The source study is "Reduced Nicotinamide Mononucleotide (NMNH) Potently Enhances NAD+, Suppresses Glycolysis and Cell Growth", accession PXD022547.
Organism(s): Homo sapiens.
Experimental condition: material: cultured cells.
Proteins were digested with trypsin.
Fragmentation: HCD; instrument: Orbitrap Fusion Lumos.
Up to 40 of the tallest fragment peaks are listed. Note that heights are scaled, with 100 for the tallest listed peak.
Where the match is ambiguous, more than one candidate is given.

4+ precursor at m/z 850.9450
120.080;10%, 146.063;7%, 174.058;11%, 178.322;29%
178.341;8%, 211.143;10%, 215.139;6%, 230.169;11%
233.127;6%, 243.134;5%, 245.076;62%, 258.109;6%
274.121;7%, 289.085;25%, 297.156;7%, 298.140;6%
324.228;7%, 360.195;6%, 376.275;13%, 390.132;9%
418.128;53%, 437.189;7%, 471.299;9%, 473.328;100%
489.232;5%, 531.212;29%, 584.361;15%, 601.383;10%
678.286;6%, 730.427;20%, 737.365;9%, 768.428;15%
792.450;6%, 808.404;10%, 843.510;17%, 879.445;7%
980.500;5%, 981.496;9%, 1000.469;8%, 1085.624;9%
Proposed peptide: [+42.0106]-MDELFPLIFPAEPAQASGPYVEIIEQPK[+229.1629] (90%)
Modifications: acetylation on the N-terminus and a TMT 6/10/11-plex tag on K28 | Molecular formula: C156[13C]4H243N32[15N]O46S | Mass error: -0.2 ppm | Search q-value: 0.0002 | Protein: Transcription factor p65 (RELA, Q04206) | Protein positions: 1-28 | Organism: Homo sapiens | Measured neutral mass: 3399.751 Da | Residues the ladder does not order: P6-I23
Fragment matches: 376.275 -> y1, 473.328 -> y2, 601.383 -> y3, 730.427 -> y4, 843.510 -> y5, 174.058 -> b1, 289.085 -> b2, 418.128 -> b3, 531.212 -> b4, 678.286 -> b5, 584.361 -> y3-17, 146.063 -> a1, 390.132 -> a3, 211.143 -> internal PL, 215.139 -> internal EL-28, 243.134 -> internal EL, 245.076 -> internal DE, 258.109 -> internal EQ, 297.156 -> internal PAQ, 298.140 -> internal PAE, 324.228 -> internal PLI, 471.299 -> internal LFPL, 489.232 -> internal PYVE, 120.080 -> immonium F, 230.169 -> intact tag